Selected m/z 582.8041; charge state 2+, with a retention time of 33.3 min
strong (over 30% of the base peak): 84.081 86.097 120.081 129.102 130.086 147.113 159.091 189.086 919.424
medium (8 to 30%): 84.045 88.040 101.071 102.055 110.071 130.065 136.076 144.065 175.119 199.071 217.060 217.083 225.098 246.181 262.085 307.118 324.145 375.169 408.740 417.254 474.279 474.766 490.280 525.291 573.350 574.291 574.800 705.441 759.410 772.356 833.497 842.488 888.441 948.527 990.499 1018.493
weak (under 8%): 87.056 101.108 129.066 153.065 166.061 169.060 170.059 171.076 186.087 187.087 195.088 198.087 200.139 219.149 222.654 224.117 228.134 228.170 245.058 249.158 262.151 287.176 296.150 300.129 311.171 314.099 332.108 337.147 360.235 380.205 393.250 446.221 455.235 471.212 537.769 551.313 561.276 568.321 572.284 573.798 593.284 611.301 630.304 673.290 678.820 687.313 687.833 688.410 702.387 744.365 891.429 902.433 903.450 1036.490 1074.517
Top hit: DTDQGRVFVK
Reliability: firm
Mods: none
Chemical formula: C50H81N15O17
Monoisotopic mass: 1163.5935 Da
Intensity explained: 55%
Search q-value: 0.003
Source protein: Ketosamine-3-kinase (FN3KRP, Q9HA64)
Residues: 32-41
Neutral mass: 1163.594 Da
Annotation:
- y1, 147.113
- y2, 246.181
- y3, 393.250
- y6, 705.441
- y7, 833.497
- y7(2+), 417.254
- y8, 948.527
- y8(2+), 474.766
- y9(2+), 525.291
- b2, 217.083
- b3, 332.108
- b6, 673.290
- b6(2+), 337.147
- b7, 772.356
- b8, 919.424
- b9, 1018.493
- y1-H2O, 129.102
- y1-NH3, 130.086
- y2-H2O, 228.170
- y6-NH3, 688.410
- y7-NH3(2+), 408.740
- b2-H2O, 199.071
- b3-H2O, 314.099
- a1, 88.040
- a2, 189.086
- a7, 744.365
- a8, 891.429
- a9, 990.499
- prec-H2O(2+), 573.798
- prec-NH3(2+), 574.291
- internal QG, 186.087
- imm Q-NH3, 84.045
- imm K-NH3, 84.081
- imm Q, 101.071
- imm K, 101.108
- imm F, 120.081

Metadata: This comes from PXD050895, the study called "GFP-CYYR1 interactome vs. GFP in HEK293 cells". The sample originates from Homo sapiens. Sample conditions: strain: HEK293; material: cell lysate; extract: GFP-Trap affinity pull-down. Protein cleavage by trypsin. Note that the data were acquired on Q Exactive HF-X with HCD fragmentation.